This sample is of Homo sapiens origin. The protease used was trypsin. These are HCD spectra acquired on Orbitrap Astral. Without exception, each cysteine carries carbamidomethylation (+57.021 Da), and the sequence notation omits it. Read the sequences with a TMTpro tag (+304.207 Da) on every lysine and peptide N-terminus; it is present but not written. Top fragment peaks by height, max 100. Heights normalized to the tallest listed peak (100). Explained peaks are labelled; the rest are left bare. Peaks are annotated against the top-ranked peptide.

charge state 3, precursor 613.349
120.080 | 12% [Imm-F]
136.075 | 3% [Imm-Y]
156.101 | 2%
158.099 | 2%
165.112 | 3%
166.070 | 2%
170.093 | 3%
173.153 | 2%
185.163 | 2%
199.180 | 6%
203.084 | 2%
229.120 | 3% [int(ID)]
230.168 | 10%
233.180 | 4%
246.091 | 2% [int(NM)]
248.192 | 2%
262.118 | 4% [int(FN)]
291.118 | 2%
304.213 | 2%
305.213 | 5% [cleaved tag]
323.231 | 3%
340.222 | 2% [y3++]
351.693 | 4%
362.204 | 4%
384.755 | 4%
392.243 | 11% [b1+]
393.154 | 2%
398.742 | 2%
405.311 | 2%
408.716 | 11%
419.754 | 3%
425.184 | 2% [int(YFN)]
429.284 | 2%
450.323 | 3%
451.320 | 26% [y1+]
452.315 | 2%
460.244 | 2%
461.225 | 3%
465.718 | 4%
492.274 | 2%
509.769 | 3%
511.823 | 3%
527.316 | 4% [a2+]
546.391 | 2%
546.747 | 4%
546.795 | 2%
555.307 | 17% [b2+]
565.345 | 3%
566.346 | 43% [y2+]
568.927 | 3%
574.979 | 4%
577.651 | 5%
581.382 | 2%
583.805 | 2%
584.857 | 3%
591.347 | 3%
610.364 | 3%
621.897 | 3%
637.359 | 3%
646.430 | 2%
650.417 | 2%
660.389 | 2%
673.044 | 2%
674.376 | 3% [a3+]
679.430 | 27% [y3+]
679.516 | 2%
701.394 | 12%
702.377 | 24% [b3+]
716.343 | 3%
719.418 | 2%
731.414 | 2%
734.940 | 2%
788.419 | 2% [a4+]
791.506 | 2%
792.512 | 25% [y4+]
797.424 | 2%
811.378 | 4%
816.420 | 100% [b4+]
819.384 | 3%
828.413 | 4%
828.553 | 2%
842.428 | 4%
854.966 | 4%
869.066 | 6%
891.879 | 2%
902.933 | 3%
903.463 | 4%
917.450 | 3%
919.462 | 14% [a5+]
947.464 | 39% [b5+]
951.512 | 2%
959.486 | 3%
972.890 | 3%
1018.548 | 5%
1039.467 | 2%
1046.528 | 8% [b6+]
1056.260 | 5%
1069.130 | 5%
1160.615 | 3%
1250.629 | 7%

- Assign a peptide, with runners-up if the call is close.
  SYFNMVLIDK, probability 99%

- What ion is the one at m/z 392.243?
  m/z 392.243 is identified as b1+, representing the first residue (S), charge 1+.

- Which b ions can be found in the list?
  b1, b2, b3, b4, b5 and b6.

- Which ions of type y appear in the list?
  y1, y2, y3 and y4.